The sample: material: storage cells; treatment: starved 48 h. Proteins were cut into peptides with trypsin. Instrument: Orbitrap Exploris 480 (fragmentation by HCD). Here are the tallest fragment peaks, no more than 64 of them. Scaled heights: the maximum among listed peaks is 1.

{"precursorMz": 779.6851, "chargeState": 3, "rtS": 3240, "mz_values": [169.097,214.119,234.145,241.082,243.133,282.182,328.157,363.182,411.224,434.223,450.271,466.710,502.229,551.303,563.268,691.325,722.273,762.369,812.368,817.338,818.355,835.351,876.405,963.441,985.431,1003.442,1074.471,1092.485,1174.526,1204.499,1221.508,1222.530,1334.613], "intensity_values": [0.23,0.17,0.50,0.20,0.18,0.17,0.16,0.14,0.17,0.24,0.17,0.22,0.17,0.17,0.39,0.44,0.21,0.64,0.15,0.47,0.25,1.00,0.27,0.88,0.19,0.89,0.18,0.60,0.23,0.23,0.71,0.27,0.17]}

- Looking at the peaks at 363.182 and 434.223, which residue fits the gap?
  For a gap of 71.041, the match is alanine (A), with residue mass 71.037.

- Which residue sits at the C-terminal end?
  Lysine, K.

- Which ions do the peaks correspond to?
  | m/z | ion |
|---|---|
| 234.145 | y_2 |
| 363.182 | y_3 |
| 434.223 | y_4 |
| 563.268 | y_5 |
| 691.325 | y_6 |
| 762.369 | y_7 |
| 876.405 | y_8 |
| 963.441 | y_9 |
| 1092.485 | y_10 |
| 1221.508 | y_11 |
| 1334.613 | y_12 |
| 835.351 | b_8 |
| 1003.442 | b_10 |
| 1074.471 | y_10-H2O |
| 1204.499 | y_11-NH3 |
| 817.338 | b_8-H2O |
| 985.431 | b_10-H2O |
| 169.097 | internal-AP |
| 243.133 | internal-IE |
| 282.182 | internal-PAI |
| 411.224 | internal-PAIE |

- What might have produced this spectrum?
  LASM(+15.99)EDTAPAIEESNAQEAESK
P(correct): 0.99

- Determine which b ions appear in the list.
  b8 and b10.

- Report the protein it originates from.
  Chitin-binding type-2 domain-containing protein (RvY_16178-1, A0A1D1VXI7, Ramazzottius varieornatus), residues 227 to 248.

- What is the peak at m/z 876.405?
  m/z 876.405 is due to y_8, that is, the last 8 residues (NAQEAESK), charge 1+.

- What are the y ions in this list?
  y2, y3, y4, y5, y6, y7, y8, y9, y10, y11 and y12.